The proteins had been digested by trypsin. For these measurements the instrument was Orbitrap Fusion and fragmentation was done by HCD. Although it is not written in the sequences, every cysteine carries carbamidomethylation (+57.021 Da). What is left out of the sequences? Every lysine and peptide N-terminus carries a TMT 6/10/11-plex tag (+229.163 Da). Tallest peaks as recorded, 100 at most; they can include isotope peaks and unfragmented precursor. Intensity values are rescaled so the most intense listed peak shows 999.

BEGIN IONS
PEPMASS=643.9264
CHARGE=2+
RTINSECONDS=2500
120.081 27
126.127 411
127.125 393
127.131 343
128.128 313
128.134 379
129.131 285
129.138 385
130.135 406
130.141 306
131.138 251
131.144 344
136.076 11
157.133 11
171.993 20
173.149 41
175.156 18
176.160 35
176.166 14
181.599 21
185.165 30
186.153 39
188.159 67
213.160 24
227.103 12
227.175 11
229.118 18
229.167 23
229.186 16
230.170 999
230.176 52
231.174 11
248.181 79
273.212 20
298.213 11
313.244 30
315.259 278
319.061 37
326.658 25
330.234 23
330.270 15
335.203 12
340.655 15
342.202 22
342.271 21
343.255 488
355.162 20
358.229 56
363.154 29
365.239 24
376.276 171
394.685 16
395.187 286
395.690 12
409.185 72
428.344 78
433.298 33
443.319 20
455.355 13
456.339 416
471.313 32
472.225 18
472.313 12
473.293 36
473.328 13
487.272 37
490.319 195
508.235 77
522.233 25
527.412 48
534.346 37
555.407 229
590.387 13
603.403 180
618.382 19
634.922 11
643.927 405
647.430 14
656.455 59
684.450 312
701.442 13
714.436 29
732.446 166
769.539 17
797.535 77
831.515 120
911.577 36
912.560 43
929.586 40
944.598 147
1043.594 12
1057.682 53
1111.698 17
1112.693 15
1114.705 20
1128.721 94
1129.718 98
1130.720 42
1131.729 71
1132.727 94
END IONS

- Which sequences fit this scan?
  LLVELNK
Confidence: very strong, 98%
Other contenders: none

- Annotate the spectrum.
  230.170 -> whole tag | 343.255 -> b1 | 456.339 -> b2 | 126.127 -> tag reporter | 130.135 -> tag reporter | 643.927 -> parent^2 | 127.125 -> tag reporter | 129.138 -> tag reporter | 128.134 -> tag reporter | 131.144 -> tag reporter | 127.131 -> tag reporter | 128.128 -> tag reporter | 684.450 -> b4 | 130.141 -> tag reporter | 129.131 -> tag reporter | 315.259 -> a1 | 131.138 -> tag reporter | 555.407 -> b3 | 490.319 -> y2 | 603.403 -> y3 | 376.276 -> y1 | 732.446 -> y4 | 944.598 -> y6 | 831.515 -> y5 | 428.344 -> a2 | 797.535 -> b5 | 656.455 -> a4 | 527.412 -> a3 | 473.293 -> y2-NH3 | 911.577 -> b6 | 185.165 -> int LV-CO | 714.436 -> y4-H2O | 213.160 -> int LV | 342.202 -> int LVE | 229.118 -> int VE | 769.539 -> a5 | 634.922 -> parent-H2O^2 | 231.174 -> whole tag 13C

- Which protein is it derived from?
  Phosphatidylinositol 3,4,5-trisphosphate-dependent Rac exchanger 1 protein (Prex1, A0A8I6GLR6), residues 153 to 159.

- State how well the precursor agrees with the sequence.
  The deviation from the calculated m/z of 643.9260 is +0.6 ppm.